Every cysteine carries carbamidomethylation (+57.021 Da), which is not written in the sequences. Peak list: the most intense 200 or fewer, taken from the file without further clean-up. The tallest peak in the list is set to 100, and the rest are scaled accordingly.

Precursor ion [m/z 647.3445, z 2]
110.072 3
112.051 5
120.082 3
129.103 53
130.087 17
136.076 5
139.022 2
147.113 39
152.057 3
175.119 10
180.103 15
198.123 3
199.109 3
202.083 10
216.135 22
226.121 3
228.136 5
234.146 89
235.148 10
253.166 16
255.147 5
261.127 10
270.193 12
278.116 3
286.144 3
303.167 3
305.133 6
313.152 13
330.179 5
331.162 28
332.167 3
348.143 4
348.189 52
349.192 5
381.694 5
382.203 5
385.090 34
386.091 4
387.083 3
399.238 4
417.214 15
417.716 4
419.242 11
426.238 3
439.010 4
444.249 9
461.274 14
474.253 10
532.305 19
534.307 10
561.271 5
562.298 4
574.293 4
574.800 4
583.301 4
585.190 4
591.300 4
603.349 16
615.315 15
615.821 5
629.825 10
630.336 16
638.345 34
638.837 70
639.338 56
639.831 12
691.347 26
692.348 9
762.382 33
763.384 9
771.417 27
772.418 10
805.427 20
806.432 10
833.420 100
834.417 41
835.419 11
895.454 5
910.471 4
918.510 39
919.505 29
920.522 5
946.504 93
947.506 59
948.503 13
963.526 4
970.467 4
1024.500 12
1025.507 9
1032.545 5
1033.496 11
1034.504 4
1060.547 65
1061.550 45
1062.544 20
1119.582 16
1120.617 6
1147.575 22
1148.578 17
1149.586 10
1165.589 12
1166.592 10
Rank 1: LREYEAALNSK, 99%
PTMs: none
Elemental formula: C56H92N16O19
Calculated mass: 1292.6725 Da
Precursor error: +1.5 ppm
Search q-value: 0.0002
Organism: Mus musculus
Observed mass: 1292.674 Da
Fragment ions: {"129.103": "y1-H2O", "130.087": "y1-NH3", "136.076": "immonium Y", "147.113": "y1", "202.083": "internal NS", "216.135": "y2-H2O", "228.136": "internal LN", "234.146": "y2", "235.148": "y2+i", "253.166": "b2-NH3", "270.193": "b2", "330.179": "y3-H2O", "331.162": "y3-NH3", "332.167": "y3-NH3+i", "348.189": "y3", "349.192": "y3+i", "381.694": "b6(2+)", "399.238": "b3", "417.214": "b7(2+)", "417.716": "b7(2+)+i", "444.249": "y4-NH3", "461.274": "y4", "534.307": "a4", "562.298": "b4", "574.293": "b10(2+)", "574.800": "b10(2+)+i", "603.349": "y6", "638.345": "parent-H2O(2+)", "638.837": "parent-NH3(2+)", "639.338": "parent-NH3(2+)+i", "691.347": "b5", "692.348": "b5+i", "762.382": "b6", "763.384": "b6+i", "805.427": "a7", "806.432": "a7+i", "833.420": "b7", "834.417": "b7+i", "835.419": "b7+2i", "895.454": "y8", "918.510": "a8", "919.505": "a8+i", "946.504": "b8", "947.506": "b8+i", "948.503": "b8+2i", "1024.500": "y9", "1025.507": "y9+i", "1032.545": "a9", "1060.547": "b9", "1061.550": "b9+i", "1119.582": "a10", "1147.575": "b10", "1148.578": "b10+i", "1149.586": "b10+2i"}

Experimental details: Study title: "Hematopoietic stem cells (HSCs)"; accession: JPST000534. Species of origin: Mus musculus. Digestion protease: trypsin. Run on Orbitrap Fusion Lumos.